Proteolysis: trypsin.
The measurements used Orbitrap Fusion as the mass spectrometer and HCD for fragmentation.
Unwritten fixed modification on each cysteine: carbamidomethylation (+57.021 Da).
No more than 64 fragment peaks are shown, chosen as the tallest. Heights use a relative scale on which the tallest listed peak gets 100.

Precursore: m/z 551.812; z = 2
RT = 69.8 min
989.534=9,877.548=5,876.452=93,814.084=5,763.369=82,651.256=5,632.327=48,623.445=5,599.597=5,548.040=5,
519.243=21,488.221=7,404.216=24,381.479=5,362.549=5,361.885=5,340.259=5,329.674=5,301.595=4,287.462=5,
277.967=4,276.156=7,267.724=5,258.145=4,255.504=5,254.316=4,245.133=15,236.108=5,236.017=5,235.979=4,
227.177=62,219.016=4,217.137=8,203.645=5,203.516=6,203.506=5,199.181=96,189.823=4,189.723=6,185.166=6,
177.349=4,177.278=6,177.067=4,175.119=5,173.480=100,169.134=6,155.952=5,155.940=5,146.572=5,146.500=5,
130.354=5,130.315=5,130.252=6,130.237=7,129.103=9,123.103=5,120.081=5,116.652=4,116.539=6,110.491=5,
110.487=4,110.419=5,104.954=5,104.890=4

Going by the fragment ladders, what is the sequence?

Precursor: m/z 551.812; charge: 2+; neutral mass: 1101.609 Da.

Here is the y series, read from the C-terminus and starting from water plus a proton (19.018):
y2 276.156: +257.138 = a gap that fits E + K, or R + T (order open)
y? 404.216: +128.060 = a gap that fits Q, or A + G (order open)
y? 519.243: +115.027 = D
y? 632.327: +113.084 = L/I
y? 763.369: +131.042 = M
y? 876.452: +113.083 = L/I
y? 989.534: +113.082 = L/I
The whole peptide (MH+) lies 113.08 above the last y ion, matching L/I

b ladder, starting at 1.007 for a proton, read from the N-terminus:
b2 227.177: +226.170 = maybe L/I + L/I
b3 340.259: +113.082 = L/I

These singly charged ions give only part of the sequence: LLLMLD(128.060 Da)(257.138 Da). Read L as L or I.

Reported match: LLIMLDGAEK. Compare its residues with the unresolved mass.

128.060 Da is GA, whose residues add up to 128.059.
257.138 Da is EK, whose residues add up to 257.138.
Whole peptide: calculated 1101.610 Da, measured 1101.609.

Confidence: 99%
Ions assigned:
a2 199.181
y8 876.452
y7 763.369
b2 227.177
y6 632.327
y4 404.216
y5 519.243
internal-IM 245.133
y1-H2O 129.103
y9 989.534
internal-IM-CO 217.137
y2 276.156
b3 340.259
y2-H2O 258.145